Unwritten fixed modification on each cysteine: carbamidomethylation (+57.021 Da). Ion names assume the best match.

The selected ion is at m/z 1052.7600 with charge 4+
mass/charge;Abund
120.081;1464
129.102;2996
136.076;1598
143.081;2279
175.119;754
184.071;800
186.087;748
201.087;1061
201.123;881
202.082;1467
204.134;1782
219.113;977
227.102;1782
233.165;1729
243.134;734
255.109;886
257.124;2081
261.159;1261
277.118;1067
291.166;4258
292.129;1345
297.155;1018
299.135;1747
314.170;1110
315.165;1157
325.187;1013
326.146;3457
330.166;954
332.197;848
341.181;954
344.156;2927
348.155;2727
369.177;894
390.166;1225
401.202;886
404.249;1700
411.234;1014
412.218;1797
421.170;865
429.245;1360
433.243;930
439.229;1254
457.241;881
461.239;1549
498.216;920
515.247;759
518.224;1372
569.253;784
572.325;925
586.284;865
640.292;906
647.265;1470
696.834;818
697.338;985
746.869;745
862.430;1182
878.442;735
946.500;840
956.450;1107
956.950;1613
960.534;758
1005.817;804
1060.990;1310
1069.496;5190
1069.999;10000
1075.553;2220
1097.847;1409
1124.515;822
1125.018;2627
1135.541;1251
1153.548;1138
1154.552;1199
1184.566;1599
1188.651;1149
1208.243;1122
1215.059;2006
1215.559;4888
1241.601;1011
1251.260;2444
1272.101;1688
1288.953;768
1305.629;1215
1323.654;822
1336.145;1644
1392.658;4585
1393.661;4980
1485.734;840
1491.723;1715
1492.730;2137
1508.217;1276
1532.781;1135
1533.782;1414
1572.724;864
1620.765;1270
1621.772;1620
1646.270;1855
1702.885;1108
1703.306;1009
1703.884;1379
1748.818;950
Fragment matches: y(2) +GK at 204.134, y(3) +S at 291.166, y(4) +I at 404.249, y(8) at 946.500, y(9) +E at 1075.553, y(11) +TE at 1305.629, y(12) +S at 1392.658, y(12)(2+) at 696.834, y(13) +V at 1491.723, y(14) +E at 1620.765, y(15) +Q at 1748.818, y(16)(2+) +Y at 956.450, y(18)(2+) +PE at 1069.496, y(20)(2+) +YQ[Deamidated] at 1215.559, y(21)(2+) +L at 1272.101, y(22)(2+) +K at 1336.145, y(23)(2+) +D at 1393.661, y(25)(2+) +TQ at 1508.217, y(25)(3+) at 1005.817, y(26)(2+) +E at 1572.724, y(27)(2+) +F at 1646.270, y(27)(3+) at 1097.847, y(28)(3+) +I at 1135.541, y(29)(3+) +F at 1184.566, y(30)(3+) +A at 1208.243, y(31)(3+) +E at 1251.260, y(32)(3+) +L at 1288.953, b(2) +AA at 143.081, b(3) +N at 257.124, b(4) +S at 344.156, b(5) +L at 457.241, b(6) +E at 586.284, y(1)-H2O at 129.102, y(7)-NH3(2+) at 401.202, y(18)-NH3(2+) at 1060.990, y(19)-H2O(2+) at 1125.018, b(4)-H2O at 326.146, b(5)-H2O at 439.229, b(6)-NH3 at 569.253, b(7)-NH3 at 640.292, a(5) at 429.245, internal NS-H2O at 184.071, internal AN at 186.087, internal EA at 201.087, internal SL at 201.123, internal NS at 202.082, internal AF at 219.113, internal Q[Deamidated]P at 227.102, internal FI-CO at 233.165, internal LE at 243.134, internal FI at 261.159, internal FE at 277.118, internal YQ at 292.129, internal NSL-H2O at 297.155, internal LEA at 314.170, internal NSL at 315.165, internal SLE at 330.166, internal AFI at 332.197, internal EAF at 348.155, internal YQ[Deamidated]P at 390.166, internal EYQ at 421.170, internal LEAF at 461.239, internal PEYQ at 518.224, internal PEYQE at 647.265, immonium F at 120.081, immonium Y at 136.076, y(12)(2+) isotope at 697.338, y(16)(2+) isotope at 956.950, y(18)(2+) isotope at 1069.999, y(13) isotope at 1492.730, y(14) isotope at 1621.772
Hits:
- AANSLEAFIFETQDKLYQ[Deamidated]PEYQEVSTEEQREEISGK: leaning
- AANSLEAFIFETQDKLYQPEYQ[Deamidated]EVSTEEQREEISGK: doubtful
Localization is not certain.
Neutral mass: 4207.011 Da

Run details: Sampled organism(s): Homo sapiens. Experimental condition: clinical group: histologically normal; time: fetal; material: ovary; extract: basic reversed-phase peptide fractionation; method: basic reversed-phase fractionation, LTQ Orbitrap Elite; fraction: 20. The proteins were cleaved with trypsin. Tandem mass spectra were obtained by HCD.